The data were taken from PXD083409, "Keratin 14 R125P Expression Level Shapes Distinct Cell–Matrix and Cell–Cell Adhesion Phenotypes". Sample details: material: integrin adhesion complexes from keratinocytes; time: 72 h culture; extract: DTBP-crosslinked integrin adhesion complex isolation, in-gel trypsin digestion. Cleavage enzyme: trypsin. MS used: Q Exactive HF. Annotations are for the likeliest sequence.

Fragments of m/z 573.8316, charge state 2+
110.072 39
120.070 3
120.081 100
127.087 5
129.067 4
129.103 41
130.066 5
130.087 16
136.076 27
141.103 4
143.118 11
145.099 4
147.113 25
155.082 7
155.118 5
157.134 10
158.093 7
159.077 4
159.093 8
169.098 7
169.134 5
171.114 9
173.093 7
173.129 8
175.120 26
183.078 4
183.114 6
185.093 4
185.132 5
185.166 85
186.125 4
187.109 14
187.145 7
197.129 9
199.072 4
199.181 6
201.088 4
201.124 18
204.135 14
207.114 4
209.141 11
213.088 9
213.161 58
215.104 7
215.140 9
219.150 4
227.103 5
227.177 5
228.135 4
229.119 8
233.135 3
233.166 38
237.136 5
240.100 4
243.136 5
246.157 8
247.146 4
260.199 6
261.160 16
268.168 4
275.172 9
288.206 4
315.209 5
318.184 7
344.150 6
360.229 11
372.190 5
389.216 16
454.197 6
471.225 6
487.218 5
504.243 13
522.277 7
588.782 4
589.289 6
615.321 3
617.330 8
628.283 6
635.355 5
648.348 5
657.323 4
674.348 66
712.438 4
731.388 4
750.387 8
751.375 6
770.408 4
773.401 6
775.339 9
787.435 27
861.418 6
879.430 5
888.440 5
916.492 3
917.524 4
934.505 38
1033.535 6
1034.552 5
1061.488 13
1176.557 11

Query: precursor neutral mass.
Take the m/z, subtract 1.00728, multiply what remains by 2, and you get 1145.649 Da.

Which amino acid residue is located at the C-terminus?
That is lysine (K).

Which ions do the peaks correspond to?
120.081 F immonium, 129.067 AG internal, 129.103 y1-H2O, 130.087 y1-NH3, 143.118 LG-CO internal, 147.113 y1, 171.114 LG internal, 185.166 a2, 186.125 y2-H2O, 187.109 y2-NH3, 201.124 LD-CO internal, 204.135 y2, 213.161 b2, 219.150 VF-CO internal, 229.119 LD internal, 233.166 FL-CO internal, 247.146 VF internal, 261.160 FL internal, 275.172 y3, 318.184 FLG internal, 360.229 b3, 372.190 y4-NH3, 389.216 y4, 487.218 y5-NH3, 504.243 y5, 617.330 y6, 657.323 y7-NH3, 674.348 y7, 770.408 y8-NH3, 787.435 y8, 916.492 y9-H2O, 934.505 y9

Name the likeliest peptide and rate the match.
LVFLGLDNAGK (prob. 99%)

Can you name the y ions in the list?
y1, y2, y3, y4, y5, y6, y7, y8 and y9.